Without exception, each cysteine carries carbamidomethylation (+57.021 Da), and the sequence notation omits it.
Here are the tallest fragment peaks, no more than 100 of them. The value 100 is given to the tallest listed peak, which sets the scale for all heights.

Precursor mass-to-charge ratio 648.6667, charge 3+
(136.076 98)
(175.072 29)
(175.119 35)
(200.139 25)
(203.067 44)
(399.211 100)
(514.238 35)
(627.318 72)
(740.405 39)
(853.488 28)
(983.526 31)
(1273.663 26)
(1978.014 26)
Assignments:
- immonium Y, 136.076
- a2, 175.072
- y1, 175.119
- b2, 203.067
- y3, 399.211
- y4, 514.238
- y5, 627.318
- y6, 740.405
- y7, 853.488
- y10, 1273.663
Match: SDLQNLYQELILDHSR [99%]
Modified residues: none
Elemental formula: C84H134N24O29
Monoisotopic mass: 1942.9749 Da
Bonds covered: 8 of 15
Source protein: SUF system NifU family Fe-S cluster assembly protein (NMQ05_03050, A0ACD4B7Y0)

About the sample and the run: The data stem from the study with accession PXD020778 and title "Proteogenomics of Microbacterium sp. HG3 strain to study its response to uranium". Material from Microbacterium sp. was analysed. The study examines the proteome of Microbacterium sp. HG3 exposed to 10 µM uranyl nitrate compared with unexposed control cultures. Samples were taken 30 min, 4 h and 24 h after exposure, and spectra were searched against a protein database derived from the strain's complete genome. Experimental condition: strain: HG3. The proteins were cleaved with trypsin. These spectra were measured on Q Exactive HF.